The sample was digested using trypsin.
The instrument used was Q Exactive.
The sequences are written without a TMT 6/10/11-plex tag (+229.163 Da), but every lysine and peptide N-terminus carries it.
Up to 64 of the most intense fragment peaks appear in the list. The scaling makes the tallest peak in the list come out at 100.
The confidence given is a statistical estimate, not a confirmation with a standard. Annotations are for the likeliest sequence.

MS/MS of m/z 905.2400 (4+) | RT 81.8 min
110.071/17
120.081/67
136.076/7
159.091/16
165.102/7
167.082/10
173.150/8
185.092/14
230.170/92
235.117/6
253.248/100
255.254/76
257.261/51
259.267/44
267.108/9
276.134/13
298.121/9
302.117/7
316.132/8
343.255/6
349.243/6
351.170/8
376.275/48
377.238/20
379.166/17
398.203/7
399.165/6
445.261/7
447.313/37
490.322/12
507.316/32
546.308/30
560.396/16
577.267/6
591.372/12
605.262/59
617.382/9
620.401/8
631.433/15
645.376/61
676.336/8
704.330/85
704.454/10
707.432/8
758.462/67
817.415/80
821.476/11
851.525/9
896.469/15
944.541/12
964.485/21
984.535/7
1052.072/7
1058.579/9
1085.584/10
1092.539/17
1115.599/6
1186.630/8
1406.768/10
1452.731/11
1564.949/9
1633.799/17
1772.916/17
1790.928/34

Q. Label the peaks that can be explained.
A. 120.081 -> imm. F; 159.091 -> imm. W; 230.170 -> intact tag; 302.117 -> int GPM[+15.9949]; 376.275 -> y1; 445.261 -> b2; 447.313 -> y2; 546.308 -> b3; 560.396 -> y3; 617.382 -> a4; 631.433 -> y4; 645.376 -> b4; 758.462 -> b5; 944.541 -> b6; 1052.072 -> y15(2+); 1058.579 -> b7; 1115.599 -> b8; 1564.949 -> y11

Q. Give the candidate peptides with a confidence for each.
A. SQTVIWNGPM[+15.9949]GVFEFDKFAAGTEAIAK, probability 0.99